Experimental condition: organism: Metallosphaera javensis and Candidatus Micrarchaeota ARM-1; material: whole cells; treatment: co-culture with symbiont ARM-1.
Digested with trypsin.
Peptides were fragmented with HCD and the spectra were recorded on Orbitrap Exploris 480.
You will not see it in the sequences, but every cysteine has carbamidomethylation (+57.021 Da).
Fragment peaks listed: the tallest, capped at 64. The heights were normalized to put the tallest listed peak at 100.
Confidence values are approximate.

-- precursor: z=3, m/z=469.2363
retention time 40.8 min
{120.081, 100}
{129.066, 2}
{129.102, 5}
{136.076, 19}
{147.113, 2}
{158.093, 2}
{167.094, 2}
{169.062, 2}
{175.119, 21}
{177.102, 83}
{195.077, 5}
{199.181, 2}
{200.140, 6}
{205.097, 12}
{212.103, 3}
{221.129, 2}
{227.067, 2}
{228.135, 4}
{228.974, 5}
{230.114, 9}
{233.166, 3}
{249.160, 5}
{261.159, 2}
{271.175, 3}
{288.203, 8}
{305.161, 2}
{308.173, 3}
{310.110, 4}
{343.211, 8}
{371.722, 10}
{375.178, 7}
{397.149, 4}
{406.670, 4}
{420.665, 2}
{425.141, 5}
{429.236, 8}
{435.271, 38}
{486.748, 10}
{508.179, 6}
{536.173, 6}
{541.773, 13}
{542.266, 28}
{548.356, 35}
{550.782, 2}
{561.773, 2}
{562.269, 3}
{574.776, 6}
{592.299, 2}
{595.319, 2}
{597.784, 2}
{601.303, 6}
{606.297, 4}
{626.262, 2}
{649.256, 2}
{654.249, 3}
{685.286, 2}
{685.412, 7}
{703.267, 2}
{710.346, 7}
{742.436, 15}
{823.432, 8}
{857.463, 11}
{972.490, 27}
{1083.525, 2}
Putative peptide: GFTQDDGHIFLR (confidence 0.90)
Calculated mass: 1404.6786 Da | Residues the ladder does not order: G1-F2
Explained peaks:
* 120.081 = F immonium
* 158.093 = y1-NH3
* 175.119 = y1
* 177.102 = a2
* 205.097 = b2
* 212.103 = internal TQ-H2O
* 230.114 = internal TQ
* 233.166 = internal IF-CO
* 261.159 = internal IF
* 271.175 = y2-NH3
* 288.203 = y2
* 308.173 = internal GHI
* 343.211 = y5++
* 371.722 = y6++
* 420.665 = b8-H2O++
* 425.141 = internal DDGH
* 429.236 = y7++
* 435.271 = y3
* 486.748 = y8++
* 541.773 = y9-H2O++
* 542.266 = y9-NH3++
* 548.356 = y4
* 550.782 = y9++
* 592.299 = y10-H2O++
* 601.303 = y10++
* 685.412 = y5
* 703.267 = b7-H2O
* 742.436 = y6
* 857.463 = y7
* 972.490 = y8
* 1083.525 = y9-NH3